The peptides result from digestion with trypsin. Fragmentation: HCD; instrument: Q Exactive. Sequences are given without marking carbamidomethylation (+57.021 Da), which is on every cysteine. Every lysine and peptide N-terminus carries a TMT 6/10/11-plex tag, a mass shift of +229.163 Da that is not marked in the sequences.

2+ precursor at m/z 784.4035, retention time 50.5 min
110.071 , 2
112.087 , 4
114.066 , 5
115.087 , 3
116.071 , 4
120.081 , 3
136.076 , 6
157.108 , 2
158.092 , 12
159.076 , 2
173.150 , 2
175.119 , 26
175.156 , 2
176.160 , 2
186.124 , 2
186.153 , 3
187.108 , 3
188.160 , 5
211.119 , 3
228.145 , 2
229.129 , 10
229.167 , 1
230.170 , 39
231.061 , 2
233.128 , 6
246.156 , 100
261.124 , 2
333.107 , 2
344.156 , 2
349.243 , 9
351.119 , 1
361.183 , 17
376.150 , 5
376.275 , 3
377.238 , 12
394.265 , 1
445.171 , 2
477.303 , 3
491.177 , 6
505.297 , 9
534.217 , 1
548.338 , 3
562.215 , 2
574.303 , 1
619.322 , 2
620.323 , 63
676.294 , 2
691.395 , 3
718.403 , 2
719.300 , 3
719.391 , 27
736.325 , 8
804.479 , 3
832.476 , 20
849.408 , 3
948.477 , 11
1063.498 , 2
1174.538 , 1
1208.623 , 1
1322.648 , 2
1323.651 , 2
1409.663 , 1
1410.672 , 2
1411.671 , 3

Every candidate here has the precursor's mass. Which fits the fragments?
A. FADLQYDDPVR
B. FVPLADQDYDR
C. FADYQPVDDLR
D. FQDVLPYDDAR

Candidate D.

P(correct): 0.99
Matched peaks: y2+ at 246.156, b3+ at 620.323, whole tag at 230.170, b4+ at 719.391, y1+ at 175.119, b5+ at 832.476, y3+ at 361.183, y1-NH3+ at 158.092, b1+ at 377.238, y8+ at 948.477, y2-NH3+ at 229.129, b2+ at 505.297, a1+ at 349.243, y6+ at 736.325, PYDD internal at 491.177, PY-CO internal at 233.128, imm. Y at 136.076, PYD internal at 376.150, imm. R-NH3 at 112.087, y6-NH3+ at 719.300, a5+ at 804.479, a2+ at 477.303, imm. F at 120.081, y7+ at 849.408, a4+ at 691.395, PY internal at 261.124, b9+ isotope at 1323.651, b9+ at 1322.648, y1-H2O+ at 157.108, y2-H2O+ at 228.145, y3-NH3+ at 344.156, PYDDA internal at 562.215, DD internal at 231.061, y9+ at 1063.498, y10-NH3+ at 1174.538